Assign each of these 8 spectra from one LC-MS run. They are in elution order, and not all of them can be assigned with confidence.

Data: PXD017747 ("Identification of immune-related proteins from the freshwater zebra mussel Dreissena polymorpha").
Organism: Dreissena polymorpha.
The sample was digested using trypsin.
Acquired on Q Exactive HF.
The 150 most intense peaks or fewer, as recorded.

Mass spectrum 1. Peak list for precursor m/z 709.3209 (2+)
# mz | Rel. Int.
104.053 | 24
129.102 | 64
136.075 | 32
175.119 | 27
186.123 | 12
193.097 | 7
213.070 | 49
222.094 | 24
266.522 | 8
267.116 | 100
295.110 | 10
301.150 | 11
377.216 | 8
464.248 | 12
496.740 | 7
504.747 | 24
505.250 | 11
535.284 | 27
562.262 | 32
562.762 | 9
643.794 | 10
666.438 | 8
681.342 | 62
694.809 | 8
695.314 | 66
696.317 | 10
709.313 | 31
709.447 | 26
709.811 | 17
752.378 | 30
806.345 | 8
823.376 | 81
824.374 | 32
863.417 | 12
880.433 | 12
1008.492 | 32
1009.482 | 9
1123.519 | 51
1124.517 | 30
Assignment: MYN[Deamidated]GKQC[Carbamidomethyl]ASTTR
Conf.: good, 90%
Also possible: nothing close
Assignments: 175.119 = y1, 377.216 = y3, 464.248 = y4, 535.284 = y5, 695.314 = y6, 823.376 = y7, 1008.492 = y9, 504.747 = y9 2+, 1123.519 = y10, 562.262 = y10 2+, 643.794 = y11 2+, 295.110 = b2, 806.345 = y7-NH3, 267.116 = a2, 709.313 = parent 2+, 186.123 = internal GK, 301.150 = internal N[Deamidated]GK, 104.053 = immonium M, 136.075 = immonium Y, 505.250 = y9 2+ isotope, 562.762 = y10 2+ isotope, 696.317 = y6 isotope, 709.811 = parent 2+ isotope, 824.374 = y7 isotope, 1124.517 = y10 isotope

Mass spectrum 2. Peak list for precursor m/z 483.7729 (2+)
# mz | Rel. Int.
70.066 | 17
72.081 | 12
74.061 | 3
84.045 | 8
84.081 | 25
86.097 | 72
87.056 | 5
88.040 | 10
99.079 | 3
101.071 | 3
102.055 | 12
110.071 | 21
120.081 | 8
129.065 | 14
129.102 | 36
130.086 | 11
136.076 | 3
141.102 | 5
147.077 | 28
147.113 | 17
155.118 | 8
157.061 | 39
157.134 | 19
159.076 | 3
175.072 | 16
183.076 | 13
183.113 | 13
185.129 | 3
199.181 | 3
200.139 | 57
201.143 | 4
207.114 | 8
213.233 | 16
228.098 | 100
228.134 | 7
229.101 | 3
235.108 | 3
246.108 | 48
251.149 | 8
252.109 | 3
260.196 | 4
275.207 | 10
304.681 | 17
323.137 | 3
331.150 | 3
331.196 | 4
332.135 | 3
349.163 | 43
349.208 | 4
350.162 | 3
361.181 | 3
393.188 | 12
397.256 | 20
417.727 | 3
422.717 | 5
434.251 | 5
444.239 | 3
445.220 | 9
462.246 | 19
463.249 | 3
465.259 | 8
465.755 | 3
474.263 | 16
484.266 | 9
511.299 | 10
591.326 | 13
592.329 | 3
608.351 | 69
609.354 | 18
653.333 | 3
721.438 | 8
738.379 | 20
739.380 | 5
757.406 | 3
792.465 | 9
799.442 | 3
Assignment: SSALPNHIK
Conf.: firm, 99%
Also possible: nothing close
Specificity: one end was not made by the enzyme
Assignments: 147.113 = y1, 260.196 = y2, 397.256 = y3, 511.299 = y4, 608.351 = y5, 304.681 = y5 2+, 721.438 = y6, 792.465 = y7, 175.072 = b2, 246.108 = b3, 129.102 = y1-H2O, 130.086 = y1-NH3, 591.326 = y5-NH3, 157.061 = b2-H2O, 228.098 = b3-H2O, 147.077 = a2, 157.134 = internal AL-CO, 159.076 = internal SA, 185.129 = internal AL, 251.149 = internal HI, 252.109 = internal NH, 349.163 = internal PNH, 462.246 = internal LPNH, 70.066 = immonium P, 84.081 = immonium K-NH3, 86.097 = immonium L/I, 87.056 = immonium N, 110.071 = immonium H, 229.101 = b3-H2O isotope, 463.249 = internal LPNH isotope, 592.329 = y5-NH3 isotope, 609.354 = y5 isotope

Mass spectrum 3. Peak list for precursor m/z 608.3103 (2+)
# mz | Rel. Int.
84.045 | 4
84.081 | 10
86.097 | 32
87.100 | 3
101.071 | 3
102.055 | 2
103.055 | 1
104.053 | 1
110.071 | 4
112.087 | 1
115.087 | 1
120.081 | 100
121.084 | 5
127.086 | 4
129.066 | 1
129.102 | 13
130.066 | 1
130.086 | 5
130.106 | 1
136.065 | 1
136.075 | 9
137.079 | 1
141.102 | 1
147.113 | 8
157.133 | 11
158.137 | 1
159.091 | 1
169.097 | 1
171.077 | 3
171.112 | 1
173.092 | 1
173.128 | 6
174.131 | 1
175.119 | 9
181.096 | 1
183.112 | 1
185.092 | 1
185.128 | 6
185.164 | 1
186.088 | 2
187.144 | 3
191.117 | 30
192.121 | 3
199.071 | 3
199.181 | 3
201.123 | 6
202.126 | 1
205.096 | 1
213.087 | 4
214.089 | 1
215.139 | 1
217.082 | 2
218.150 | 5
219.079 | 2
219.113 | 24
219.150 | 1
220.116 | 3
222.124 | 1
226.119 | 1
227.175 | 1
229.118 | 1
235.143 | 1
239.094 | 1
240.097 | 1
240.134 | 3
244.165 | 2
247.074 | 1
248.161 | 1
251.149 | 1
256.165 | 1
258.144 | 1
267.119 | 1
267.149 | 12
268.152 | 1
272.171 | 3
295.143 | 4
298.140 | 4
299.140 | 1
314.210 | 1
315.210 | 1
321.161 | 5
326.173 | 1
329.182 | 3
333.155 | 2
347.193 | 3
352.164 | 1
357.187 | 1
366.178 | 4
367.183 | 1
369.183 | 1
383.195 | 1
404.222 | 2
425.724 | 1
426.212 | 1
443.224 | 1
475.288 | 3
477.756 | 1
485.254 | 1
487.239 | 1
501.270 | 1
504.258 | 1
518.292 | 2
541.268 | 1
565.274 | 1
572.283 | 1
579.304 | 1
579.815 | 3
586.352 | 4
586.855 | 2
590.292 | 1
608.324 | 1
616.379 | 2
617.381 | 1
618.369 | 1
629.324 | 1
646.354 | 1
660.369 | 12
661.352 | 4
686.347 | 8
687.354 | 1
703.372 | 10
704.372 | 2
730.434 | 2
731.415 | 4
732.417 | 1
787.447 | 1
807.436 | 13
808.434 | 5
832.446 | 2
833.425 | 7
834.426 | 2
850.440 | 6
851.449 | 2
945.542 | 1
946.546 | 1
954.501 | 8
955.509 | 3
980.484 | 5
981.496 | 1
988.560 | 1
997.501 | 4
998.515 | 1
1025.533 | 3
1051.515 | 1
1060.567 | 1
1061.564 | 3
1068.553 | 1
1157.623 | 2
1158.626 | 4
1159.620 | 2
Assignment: FAFFGQK[Carbamyl]EAK
Conf.: good, 85%
Also possible: nothing close
Assignments: 147.113 = y1, 218.150 = y2, 347.193 = y3, 518.292 = y4, 646.354 = y5, 703.372 = y6, 850.440 = y7, 425.724 = y7 2+, 997.501 = y8, 1068.553 = y9, 219.113 = b2, 366.178 = b3, 129.102 = y1-H2O, 130.086 = y1-NH3, 201.123 = y2-NH3, 329.182 = y3-H2O, 501.270 = y4-NH3, 629.324 = y5-NH3, 686.347 = y6-NH3, 980.484 = y8-NH3, 426.212 = b7-H2O 2+, 191.117 = a2, 186.088 = internal GQ, 205.096 = internal FG, 267.149 = internal FF-CO, 295.143 = internal FF, 333.155 = internal FGQ, 352.164 = internal FFG, 357.187 = internal GQK[Carbamyl], 504.258 = internal FGQK[Carbamyl], 84.045 = immonium E-H2O, 84.081 = immonium K-NH3, 101.071 = immonium Q, 102.055 = immonium E, 120.081 = immonium F, 121.084 = immonium F isotope, 130.106 = y1-H2O isotope, 192.121 = a2 isotope, 202.126 = y2-NH3 isotope, 220.116 = b2 isotope, 268.152 = internal FF-CO isotope, 367.183 = b3 isotope, 687.354 = y6-NH3 isotope, 704.372 = y6 isotope, 851.449 = y7 isotope

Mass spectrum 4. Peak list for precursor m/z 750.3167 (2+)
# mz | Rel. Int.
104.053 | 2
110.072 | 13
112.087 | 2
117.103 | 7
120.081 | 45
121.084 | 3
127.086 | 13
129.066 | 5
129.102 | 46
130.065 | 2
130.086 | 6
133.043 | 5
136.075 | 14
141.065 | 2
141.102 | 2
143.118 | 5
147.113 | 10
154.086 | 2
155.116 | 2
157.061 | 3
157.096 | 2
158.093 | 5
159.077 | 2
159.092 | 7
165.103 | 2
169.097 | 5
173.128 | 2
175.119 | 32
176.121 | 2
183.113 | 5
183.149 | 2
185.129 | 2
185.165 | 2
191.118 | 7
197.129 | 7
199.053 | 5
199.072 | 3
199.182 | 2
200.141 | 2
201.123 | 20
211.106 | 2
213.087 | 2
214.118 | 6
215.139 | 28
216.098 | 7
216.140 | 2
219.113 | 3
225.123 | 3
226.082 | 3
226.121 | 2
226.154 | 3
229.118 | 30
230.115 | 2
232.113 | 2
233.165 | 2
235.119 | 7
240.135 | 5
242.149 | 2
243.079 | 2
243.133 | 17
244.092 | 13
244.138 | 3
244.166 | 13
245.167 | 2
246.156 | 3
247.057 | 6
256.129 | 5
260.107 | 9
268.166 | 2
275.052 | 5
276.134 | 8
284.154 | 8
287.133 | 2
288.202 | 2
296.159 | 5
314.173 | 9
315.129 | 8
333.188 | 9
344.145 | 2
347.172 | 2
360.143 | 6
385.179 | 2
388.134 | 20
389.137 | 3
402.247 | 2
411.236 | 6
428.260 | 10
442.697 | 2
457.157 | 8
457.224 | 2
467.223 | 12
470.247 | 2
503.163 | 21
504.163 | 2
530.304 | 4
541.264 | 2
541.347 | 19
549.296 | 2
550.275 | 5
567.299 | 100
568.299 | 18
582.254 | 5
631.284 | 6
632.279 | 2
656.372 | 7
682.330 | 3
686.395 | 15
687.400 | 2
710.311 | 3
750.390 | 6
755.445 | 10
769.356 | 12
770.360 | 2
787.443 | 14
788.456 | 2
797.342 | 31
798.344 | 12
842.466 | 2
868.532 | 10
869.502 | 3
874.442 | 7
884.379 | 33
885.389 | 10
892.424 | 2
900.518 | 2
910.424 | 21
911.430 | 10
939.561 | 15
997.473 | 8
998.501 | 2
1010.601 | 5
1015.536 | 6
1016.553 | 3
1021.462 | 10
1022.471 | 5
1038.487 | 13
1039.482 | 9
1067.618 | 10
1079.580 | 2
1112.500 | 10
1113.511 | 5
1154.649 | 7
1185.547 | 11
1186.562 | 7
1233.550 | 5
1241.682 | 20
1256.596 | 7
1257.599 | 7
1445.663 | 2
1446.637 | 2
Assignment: C[Pyro-carbamidomethyl]MLDIDSDPHSAR
Conf.: fair, 75%
Also possible: nothing close
Assignments: 175.119 = y1, 246.156 = y2, 333.188 = y3, 470.247 = y4, 567.299 = y5, 682.330 = y6, 769.356 = y7, 385.179 = y7 2+, 884.379 = y8, 442.697 = y8 2+, 997.473 = y9, 1112.500 = y10, 275.052 = b2, 388.134 = b3, 503.163 = b4, 158.093 = y1-NH3, 549.296 = y5-H2O, 550.275 = y5-NH3, 247.057 = a2, 360.143 = a3, 344.145 = internal DID, 104.053 = immonium M, 110.072 = immonium H, 112.087 = immonium R-NH3, 176.121 = y1 isotope, 389.137 = b3 isotope, 504.163 = b4 isotope, 568.299 = y5 isotope, 770.360 = y7 isotope, 885.389 = y8 isotope, 1113.511 = y10 isotope

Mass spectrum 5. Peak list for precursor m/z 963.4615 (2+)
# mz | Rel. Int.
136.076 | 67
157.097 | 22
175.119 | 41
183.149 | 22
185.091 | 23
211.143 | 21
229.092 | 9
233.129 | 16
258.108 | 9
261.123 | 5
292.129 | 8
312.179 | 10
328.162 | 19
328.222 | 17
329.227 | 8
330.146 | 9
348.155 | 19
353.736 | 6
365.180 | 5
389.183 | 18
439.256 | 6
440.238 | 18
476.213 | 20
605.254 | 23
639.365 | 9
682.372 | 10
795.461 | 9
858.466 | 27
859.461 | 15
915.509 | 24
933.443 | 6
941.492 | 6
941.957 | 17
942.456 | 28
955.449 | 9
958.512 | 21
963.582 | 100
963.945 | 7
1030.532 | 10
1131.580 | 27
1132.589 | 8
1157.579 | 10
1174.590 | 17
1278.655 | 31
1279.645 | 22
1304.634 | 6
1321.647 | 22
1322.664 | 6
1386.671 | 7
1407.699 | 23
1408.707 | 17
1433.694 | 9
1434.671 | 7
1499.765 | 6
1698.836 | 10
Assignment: SPYQEFTDYLAK[Carbamyl]QHR
Conf.: good, 85%
Also possible: nothing close
Assignments: 175.119 = y1, 312.179 = y2, 440.238 = y3, 682.372 = y5, 795.461 = y6, 958.512 = y7, 1174.590 = y9, 1321.647 = y10, 185.091 = b2, 348.155 = b3, 476.213 = b4, 605.254 = b5, 941.492 = y7-NH3, 1157.579 = y9-NH3, 1304.634 = y10-NH3, 1433.694 = y11-NH3, 330.146 = b3-H2O, 157.097 = a2, 233.129 = internal PY-CO, 258.108 = internal QE, 261.123 = internal PY, 292.129 = internal YQ, 389.183 = internal PYQ, 136.076 = immonium Y

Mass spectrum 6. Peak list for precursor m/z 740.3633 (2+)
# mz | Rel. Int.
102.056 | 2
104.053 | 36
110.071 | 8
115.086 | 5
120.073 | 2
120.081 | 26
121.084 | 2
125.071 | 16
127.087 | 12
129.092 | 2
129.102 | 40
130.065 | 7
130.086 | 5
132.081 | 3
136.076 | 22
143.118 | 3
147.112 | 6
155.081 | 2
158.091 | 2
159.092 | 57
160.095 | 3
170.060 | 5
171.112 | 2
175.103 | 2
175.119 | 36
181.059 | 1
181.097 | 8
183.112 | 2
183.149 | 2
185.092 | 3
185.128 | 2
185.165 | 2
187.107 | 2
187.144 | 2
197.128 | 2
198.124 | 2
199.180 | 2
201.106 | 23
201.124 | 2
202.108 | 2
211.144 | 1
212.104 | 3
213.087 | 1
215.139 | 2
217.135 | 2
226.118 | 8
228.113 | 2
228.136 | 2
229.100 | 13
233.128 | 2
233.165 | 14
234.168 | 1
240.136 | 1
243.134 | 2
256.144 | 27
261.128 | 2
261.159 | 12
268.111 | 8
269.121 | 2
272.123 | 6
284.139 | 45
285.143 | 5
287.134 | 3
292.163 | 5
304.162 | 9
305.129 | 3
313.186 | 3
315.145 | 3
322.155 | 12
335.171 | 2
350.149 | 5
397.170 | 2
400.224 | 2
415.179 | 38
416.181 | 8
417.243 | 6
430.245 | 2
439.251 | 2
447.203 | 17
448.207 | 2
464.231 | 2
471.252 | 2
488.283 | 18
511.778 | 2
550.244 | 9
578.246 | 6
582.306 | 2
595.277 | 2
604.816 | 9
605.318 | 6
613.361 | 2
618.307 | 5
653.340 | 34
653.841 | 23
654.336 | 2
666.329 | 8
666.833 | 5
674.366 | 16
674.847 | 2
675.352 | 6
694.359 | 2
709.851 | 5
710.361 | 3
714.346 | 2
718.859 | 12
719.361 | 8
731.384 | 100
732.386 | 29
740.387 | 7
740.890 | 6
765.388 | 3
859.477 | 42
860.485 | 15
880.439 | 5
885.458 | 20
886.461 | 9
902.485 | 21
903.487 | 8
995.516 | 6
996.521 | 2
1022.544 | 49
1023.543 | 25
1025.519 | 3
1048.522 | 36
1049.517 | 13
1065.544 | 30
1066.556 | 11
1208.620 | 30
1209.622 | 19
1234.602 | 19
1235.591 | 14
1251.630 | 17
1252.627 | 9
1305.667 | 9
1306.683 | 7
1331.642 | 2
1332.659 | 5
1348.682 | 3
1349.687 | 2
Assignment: MPWYK[Carbamyl]GWAIER
Conf.: good, 90%
Also possible: nothing close
Assignments: 175.119 = y1, 304.162 = y2, 417.243 = y3, 488.283 = y4, 674.366 = y5, 731.384 = y6, 902.485 = y7, 1065.544 = y8, 1251.630 = y9, 1348.682 = y10, 674.847 = y10 2+, 229.100 = b2, 415.179 = b3, 578.246 = b4, 158.091 = y1-NH3, 287.134 = y2-NH3, 400.224 = y3-NH3, 471.252 = y4-NH3, 885.458 = y7-NH3, 1048.522 = y8-NH3, 1234.602 = y9-NH3, 1331.642 = y10-NH3, 666.329 = y10-NH3 2+, 397.170 = b3-H2O, 201.106 = a2, 185.128 = internal AI, 215.139 = internal IE-CO, 243.134 = internal IE, 256.144 = internal PW-CO, 284.139 = internal PW, 315.145 = internal GWA, 322.155 = internal WY-CO, 335.171 = internal YK[Carbamyl], 350.149 = internal WY, 447.203 = internal PWY, 618.307 = internal PWYK[Carbamyl], 102.056 = immonium E, 104.053 = immonium M, 136.076 = immonium Y, 159.092 = immonium W, 160.095 = immonium W isotope, 202.108 = a2 isotope, 285.143 = internal PW isotope, 416.181 = b3 isotope, 448.207 = internal PWY isotope, 666.833 = y10-NH3 2+ isotope, 732.386 = y6 isotope, 886.461 = y7-NH3 isotope, 903.487 = y7 isotope, 1049.517 = y8-NH3 isotope, 1066.556 = y8 isotope, 1252.627 = y9 isotope, 1349.687 = y10 isotope

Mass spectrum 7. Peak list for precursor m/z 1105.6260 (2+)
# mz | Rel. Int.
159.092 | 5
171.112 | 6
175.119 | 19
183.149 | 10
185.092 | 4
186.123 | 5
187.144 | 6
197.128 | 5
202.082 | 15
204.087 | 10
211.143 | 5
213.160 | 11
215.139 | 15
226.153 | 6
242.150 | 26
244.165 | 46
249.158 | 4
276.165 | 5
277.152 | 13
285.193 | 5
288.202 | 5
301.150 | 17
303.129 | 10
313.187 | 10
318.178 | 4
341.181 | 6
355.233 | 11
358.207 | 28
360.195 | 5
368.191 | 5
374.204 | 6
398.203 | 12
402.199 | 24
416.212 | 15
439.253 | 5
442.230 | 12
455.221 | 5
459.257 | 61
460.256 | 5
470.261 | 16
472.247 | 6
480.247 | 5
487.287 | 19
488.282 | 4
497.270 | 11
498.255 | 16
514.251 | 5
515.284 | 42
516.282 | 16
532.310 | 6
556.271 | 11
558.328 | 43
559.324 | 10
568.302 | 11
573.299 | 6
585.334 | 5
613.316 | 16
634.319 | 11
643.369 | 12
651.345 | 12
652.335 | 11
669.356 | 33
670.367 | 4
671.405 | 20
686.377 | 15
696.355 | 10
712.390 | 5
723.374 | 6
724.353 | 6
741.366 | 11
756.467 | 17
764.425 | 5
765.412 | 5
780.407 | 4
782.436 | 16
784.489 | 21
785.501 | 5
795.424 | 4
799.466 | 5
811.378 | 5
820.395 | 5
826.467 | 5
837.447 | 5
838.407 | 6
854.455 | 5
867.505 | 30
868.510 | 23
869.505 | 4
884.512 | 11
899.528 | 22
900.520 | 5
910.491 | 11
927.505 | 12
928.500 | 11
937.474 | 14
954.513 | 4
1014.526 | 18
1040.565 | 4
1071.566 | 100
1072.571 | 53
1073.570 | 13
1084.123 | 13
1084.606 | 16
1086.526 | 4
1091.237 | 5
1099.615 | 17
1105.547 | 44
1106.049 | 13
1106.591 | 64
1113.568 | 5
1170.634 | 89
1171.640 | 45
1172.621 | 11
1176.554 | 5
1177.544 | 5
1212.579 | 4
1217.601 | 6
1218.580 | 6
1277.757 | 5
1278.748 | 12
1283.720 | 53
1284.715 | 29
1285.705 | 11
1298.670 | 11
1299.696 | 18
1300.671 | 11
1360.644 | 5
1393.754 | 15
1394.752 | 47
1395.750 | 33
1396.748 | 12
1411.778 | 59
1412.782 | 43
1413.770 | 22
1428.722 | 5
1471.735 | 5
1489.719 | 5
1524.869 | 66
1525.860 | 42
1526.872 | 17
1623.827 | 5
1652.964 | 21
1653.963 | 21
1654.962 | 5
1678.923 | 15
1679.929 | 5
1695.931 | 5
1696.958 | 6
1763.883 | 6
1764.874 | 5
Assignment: LTSNVK[Carbamyl]IQIVGDDLLVTNPK
Conf.: good, 90%
Also possible: nothing close
Assignments: 244.165 = y2, 358.207 = y3, 459.257 = y4, 558.328 = y5, 671.405 = y6, 784.489 = y7, 899.528 = y8, 1014.526 = y9, 1071.566 = y10, 1170.634 = y11, 1283.720 = y12, 1411.778 = y13, 1524.869 = y14, 1695.931 = y15, 215.139 = b2, 416.212 = b4, 515.284 = b5, 686.377 = b6, 799.466 = b7, 226.153 = y2-H2O, 341.181 = y3-NH3, 442.230 = y4-NH3, 1393.754 = y13-H2O, 1394.752 = y13-NH3, 1678.923 = y15-NH3, 1040.565 = y19-NH3 2+, 197.128 = b2-H2O, 398.203 = b4-H2O, 497.270 = b5-H2O, 498.255 = b5-NH3, 669.356 = b6-NH3, 782.436 = b7-NH3, 910.491 = b8-NH3, 867.505 = b16-H2O 2+, 187.144 = a2, 487.287 = a5, 202.082 = internal SN, 213.160 = internal IV, 242.150 = internal IQ, 285.193 = internal K[Carbamyl]I, 301.150 = internal SNV, 303.129 = internal TSN, 355.233 = internal IQI, 402.199 = internal TSNV, 472.247 = internal SNVK[Carbamyl], 460.256 = y4 isotope, 1072.571 = y10 isotope, 1073.570 = y10 2nd isotope, 1171.640 = y11 isotope, 1284.715 = y12 isotope, 1395.750 = y13-NH3 isotope, 1396.748 = y13-NH3 2nd isotope, 1412.782 = y13 isotope, 1525.860 = y14 isotope, 1526.872 = y14 2nd isotope, 1679.929 = y15-NH3 isotope

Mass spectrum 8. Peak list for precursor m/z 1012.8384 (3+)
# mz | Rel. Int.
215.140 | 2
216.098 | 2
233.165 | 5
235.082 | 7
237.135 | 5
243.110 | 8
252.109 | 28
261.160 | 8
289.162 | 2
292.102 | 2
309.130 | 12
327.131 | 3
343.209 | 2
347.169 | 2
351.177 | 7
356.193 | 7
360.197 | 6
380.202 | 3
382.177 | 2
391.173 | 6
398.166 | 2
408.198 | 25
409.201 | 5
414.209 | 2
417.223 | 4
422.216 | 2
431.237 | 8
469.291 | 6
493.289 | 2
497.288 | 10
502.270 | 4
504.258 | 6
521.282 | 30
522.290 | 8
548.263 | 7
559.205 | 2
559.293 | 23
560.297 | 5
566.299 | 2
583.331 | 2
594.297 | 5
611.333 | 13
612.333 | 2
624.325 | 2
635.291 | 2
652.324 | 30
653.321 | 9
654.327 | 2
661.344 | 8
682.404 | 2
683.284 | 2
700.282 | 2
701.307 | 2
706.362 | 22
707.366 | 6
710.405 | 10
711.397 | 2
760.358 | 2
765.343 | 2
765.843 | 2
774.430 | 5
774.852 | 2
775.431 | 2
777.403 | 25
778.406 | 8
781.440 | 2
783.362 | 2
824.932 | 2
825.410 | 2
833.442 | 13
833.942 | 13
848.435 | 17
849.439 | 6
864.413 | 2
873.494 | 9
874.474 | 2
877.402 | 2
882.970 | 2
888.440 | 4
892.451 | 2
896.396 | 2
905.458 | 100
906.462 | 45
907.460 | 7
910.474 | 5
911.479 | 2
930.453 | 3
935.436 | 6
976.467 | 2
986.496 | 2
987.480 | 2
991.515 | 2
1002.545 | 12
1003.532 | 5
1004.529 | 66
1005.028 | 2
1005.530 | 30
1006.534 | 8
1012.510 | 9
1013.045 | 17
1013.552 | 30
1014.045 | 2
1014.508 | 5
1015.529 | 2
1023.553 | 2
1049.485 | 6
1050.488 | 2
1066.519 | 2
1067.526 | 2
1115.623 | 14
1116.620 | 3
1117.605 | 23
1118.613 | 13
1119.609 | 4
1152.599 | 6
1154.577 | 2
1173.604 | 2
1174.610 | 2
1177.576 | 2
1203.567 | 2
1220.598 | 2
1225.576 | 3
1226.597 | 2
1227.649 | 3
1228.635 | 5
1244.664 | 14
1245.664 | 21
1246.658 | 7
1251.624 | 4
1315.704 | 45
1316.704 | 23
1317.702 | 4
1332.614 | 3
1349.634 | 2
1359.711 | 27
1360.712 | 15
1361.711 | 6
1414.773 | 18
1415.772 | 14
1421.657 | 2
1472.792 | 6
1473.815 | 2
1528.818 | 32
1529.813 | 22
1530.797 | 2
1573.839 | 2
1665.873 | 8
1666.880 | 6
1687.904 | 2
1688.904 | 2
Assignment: no reliable match